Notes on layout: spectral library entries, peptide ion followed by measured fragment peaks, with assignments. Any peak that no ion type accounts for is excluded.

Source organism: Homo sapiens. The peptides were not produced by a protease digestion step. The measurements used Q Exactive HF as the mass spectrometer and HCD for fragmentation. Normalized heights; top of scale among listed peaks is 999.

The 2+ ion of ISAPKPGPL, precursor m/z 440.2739
70.066; 119 imm. P | 84.082; 74 imm. K-NH3 | 86.098; 999 imm. L/I | 131.083; 17 internal SA-CO | 132.103; 19 y1 | 141.104; 11 internal AP-CO | 159.078; 15 internal SA | 169.099; 16 internal AP | 173.130; 155 a2 | 183.115; 203 b2-H2O
201.125; 118 b2 | 226.157; 214 internal PK | 229.157; 85 y2 | 254.152; 76 b3-H2O | 286.179; 19 y3 | 297.195; 26 internal APK | 304.695; 107 y6++ | 340.214; 26 y7++ | 380.234; 14 internal PKPG | 383.232; 333 y4
511.330; 37 y5 | 608.382; 147 y6 | 679.421; 90 y7 | 766.452; 113 y8
Certainty: 0.99

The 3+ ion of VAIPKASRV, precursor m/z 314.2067
70.066; 456 imm. P | 72.082; 999 imm. V | 84.082; 55 imm. K-NH3 | 86.098; 288 imm. L/I | 143.119; 79 a2 | 171.114; 86 b2 | 280.682; 62 y5++ | 329.209; 735 y6++ | 432.260; 195 y4 | 560.356; 103 y5
657.409; 165 y6
Certainty: 0.98

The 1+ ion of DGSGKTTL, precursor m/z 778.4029
84.082; 561 imm. K-NH3 | 173.057; 48 b2 | 255.147; 131 internal SGK-H2O | 260.090; 128 b3 | 273.158; 275 internal SGK | 299.101; 336 b4-H2O | 317.112; 295 b4 | 330.180; 129 internal GSGK | 334.200; 39 y3 | 374.208; 47 internal SGKT
388.223; 35 internal GKTT | 427.197; 463 b5-H2O | 444.284; 32 y4-H2O | 445.208; 674 b5 | 462.296; 217 y4 | 518.261; 107 a6 | 519.318; 195 y5 | 528.246; 216 b6-H2O | 546.257; 999 b6 | 606.352; 44 y6
629.295; 262 b7-H2O | 645.365; 41 y7-H2O | 647.305; 355 b7 | 663.375; 228 y7 | 760.389; 103 precursor-H2O
Certainty: 0.99